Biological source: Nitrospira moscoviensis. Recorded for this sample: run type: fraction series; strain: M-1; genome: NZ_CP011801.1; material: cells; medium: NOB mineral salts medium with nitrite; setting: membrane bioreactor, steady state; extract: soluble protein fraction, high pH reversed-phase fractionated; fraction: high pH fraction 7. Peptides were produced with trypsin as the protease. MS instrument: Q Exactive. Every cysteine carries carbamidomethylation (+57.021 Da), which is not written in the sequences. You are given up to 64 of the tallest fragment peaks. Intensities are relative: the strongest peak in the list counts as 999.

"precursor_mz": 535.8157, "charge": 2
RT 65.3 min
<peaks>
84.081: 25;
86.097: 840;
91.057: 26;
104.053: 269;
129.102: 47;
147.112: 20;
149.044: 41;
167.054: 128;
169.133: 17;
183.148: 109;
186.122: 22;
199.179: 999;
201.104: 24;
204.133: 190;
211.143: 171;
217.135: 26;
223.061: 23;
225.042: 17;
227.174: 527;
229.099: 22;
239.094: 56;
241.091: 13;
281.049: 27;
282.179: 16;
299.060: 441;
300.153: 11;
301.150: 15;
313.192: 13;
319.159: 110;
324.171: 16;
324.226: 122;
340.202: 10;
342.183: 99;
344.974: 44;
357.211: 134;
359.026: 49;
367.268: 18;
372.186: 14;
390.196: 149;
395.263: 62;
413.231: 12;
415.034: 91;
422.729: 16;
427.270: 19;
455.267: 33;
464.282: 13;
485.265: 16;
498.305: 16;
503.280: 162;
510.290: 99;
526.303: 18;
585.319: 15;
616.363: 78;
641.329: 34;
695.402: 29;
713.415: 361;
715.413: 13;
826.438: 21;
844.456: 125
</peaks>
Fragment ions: {"199.179": "a2", "86.097": "imm. L/I", "227.174": "b2", "713.415": "y7", "104.053": "imm. M", "204.133": "y2", "211.143": "internal PL", "503.280": "y5", "390.196": "y4", "357.211": "y7(2+)", "844.456": "y8", "324.226": "internal PLL", "319.159": "y3", "183.148": "internal PL-CO", "510.290": "internal PLLAD", "342.183": "internal IMP", "616.363": "y6", "395.263": "internal PLLA", "129.102": "y1-H2O", "455.267": "b4", "695.402": "y7-H2O", "84.081": "imm. K-NH3", "201.104": "internal MP-CO", "186.122": "y2-H2O", "229.099": "internal MP", "826.438": "y8-H2O", "147.112": "y1", "427.270": "a4", "422.729": "y8(2+)", "485.265": "y5-H2O", "301.150": "y3-H2O", "372.186": "y4-H2O", "300.153": "internal LAD", "340.202": "b3-H2O"}
Call: LIMPLLADGK
Confidence: 99%
Lower-ranked matches: -
PTMs: none; Explained intensity: 81%; Backbone bonds with an ion: 8 of 9; Precursor neutral mass: 1069.617 Da; Stretches of unproven order: none